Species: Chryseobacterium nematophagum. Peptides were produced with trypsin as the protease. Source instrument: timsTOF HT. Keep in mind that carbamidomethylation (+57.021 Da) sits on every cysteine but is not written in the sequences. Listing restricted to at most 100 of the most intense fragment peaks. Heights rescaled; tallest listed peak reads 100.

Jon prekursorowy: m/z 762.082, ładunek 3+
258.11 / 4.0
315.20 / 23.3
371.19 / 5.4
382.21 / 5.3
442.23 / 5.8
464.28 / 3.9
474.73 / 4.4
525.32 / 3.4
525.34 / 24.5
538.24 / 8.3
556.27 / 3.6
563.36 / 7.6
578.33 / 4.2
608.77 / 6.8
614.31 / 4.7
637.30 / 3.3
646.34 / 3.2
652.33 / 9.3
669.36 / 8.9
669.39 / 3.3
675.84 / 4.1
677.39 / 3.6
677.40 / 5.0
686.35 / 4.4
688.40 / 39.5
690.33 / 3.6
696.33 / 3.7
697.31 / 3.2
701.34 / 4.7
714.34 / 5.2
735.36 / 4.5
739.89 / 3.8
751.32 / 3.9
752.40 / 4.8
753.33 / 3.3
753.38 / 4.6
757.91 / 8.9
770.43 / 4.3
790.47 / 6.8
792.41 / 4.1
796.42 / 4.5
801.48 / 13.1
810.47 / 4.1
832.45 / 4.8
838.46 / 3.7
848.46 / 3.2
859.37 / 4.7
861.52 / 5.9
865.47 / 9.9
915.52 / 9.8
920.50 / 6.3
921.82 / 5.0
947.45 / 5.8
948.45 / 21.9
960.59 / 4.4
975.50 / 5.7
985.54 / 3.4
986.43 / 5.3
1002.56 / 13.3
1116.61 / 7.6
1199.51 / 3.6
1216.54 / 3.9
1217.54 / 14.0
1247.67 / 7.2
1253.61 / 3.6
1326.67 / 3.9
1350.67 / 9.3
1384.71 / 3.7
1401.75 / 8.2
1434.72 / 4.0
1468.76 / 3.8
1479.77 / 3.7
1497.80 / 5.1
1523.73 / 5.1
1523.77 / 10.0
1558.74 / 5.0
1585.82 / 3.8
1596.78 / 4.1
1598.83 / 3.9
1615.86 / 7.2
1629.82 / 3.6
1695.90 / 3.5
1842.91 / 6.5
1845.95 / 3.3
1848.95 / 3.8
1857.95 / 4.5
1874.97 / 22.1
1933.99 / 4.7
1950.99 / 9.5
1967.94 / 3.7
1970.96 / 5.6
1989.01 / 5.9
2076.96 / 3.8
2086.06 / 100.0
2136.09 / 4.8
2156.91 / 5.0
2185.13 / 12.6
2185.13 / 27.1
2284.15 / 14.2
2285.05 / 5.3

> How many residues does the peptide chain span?
22 residues long.

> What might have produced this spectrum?
GAEIANLTIGDLNSNIYPIPAK
Posterior probability: 99%

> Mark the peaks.
315.20 y3, 525.34 y5, 688.40 y6, 801.48 y7, 915.52 y8, 1002.56 y9, 1116.61 y10, 1401.75 y13, 757.91 y14++, 1615.86 y15, 258.11 b3, 371.19 b4, 442.23 b5, 556.27 b6, 669.36 b7, 985.54 y9-NH3, 1384.71 y13-NH3, 1497.80 y14-NH3, 1598.83 y15-NH3, 652.33 b7-NH3, 752.40 b8-H2O, 753.38 b8-NH3, 865.47 b9-H2O

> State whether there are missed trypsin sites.
It has none.

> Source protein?
Aminotransferase class I/II-fold pyridoxal phosphate-dependent enzyme (D1631_11400, A0A3M7THM3), residues 29 to 50 (not unique: other genes encoding it, 1).

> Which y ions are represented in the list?
y3, y5, y6, y7, y8, y9, y10, y13, y14 and y15.

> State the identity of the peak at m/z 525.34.
m/z 525.34 corresponds to y5, i.e. the last 5 residues (PIPAK), charge 1+.